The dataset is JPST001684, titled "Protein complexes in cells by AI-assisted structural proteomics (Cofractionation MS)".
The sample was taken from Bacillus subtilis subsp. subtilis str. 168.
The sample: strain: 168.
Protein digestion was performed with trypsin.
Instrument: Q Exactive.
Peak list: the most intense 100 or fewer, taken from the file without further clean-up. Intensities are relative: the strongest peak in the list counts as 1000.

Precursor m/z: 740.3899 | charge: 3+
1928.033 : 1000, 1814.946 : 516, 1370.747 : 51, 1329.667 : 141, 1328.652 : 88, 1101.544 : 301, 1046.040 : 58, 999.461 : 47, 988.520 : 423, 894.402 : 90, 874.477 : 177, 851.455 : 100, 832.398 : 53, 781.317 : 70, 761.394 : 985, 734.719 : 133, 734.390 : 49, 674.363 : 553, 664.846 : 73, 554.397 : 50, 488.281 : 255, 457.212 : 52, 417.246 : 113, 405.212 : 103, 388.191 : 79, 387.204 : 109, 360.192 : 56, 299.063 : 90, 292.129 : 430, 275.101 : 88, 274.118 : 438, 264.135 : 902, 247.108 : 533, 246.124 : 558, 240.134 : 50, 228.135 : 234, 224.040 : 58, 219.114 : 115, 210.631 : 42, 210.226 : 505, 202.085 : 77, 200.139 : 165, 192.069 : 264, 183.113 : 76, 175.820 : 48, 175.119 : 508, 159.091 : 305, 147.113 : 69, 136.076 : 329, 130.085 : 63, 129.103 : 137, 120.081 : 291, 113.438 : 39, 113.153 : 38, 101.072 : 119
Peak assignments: y_1 at 175.119, y_3 at 417.246, y_4 at 488.281, y_5 at 674.363, y_6 at 761.394, y_7 at 874.477, y_8 at 988.520, y_12 at 1370.747, y_16 at 1814.946, y_17 at 1928.033, y_18(2+) at 1046.040, b_2 at 292.129, b_3 at 405.212, b_2-H2O at 274.118, b_2-NH3 at 275.101, b_3-H2O at 387.204, b_3-NH3 at 388.191, b_7-NH3 at 832.398, b_10-NH3 at 1101.544, b_12-NH3 at 1328.652, a_1 at 101.072, a_2 at 264.135, parent-H2O(3+) at 734.390, parent-NH3(3+) at 734.719, internal-LN-CO at 200.139, internal-LN at 228.135, immonium Y at 136.076, immonium W at 159.091
Rank 1: QYLNSSRPTAINLSWALER [99%]
Calculated mass: 2218.1495 Da
Error: -0.7 ppm
Residues the ladder does not order: N4-R7, P8-I11, L17-E18